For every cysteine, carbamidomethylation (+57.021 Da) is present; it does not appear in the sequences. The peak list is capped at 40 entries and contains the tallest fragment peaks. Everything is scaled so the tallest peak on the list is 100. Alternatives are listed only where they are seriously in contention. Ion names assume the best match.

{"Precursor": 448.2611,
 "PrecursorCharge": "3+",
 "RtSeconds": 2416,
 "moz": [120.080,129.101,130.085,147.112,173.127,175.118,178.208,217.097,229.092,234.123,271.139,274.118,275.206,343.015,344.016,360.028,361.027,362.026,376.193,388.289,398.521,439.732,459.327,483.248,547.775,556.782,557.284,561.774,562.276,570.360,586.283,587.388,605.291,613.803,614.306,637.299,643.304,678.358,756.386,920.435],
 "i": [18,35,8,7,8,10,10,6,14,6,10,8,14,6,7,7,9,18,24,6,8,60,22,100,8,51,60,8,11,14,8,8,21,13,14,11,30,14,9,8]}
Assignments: 147.112 is y1 | 275.206 is y2 | 388.289 is y3 | 459.327 is y4 | 587.388 is y5 | 643.304 is b5 | 756.386 is b6 | 129.101 is y1-H2O | 130.085 is y1-NH3 | 570.360 is y5-NH3
Interpretation: LK[GG]GDDLQAIKK
How sure: 99%
PTMs: a diglycine remnant of ubiquitin on K2
Chemical formula: C58H103N17O19
Calculated mass: 1341.7616 Da
From protein: Heterogeneous nuclear ribonucleoproteins C1/C2 (HNRNPC, P07910)
Protein's organism: Homo sapiens
Order taken from the database: L1-D5

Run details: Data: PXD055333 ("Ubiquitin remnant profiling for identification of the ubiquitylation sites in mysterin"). The sample was obtained from Homo sapiens. Sample details: strain: HEK293T; material: cells; genotype: mysterin RING finger mutant (H4014N) overexpression; extract: K-ε-GG ubiquitin remnant peptide enrichment. Proteolytic enzyme: trypsin. Run on Orbitrap Fusion Lumos, fragmented with HCD.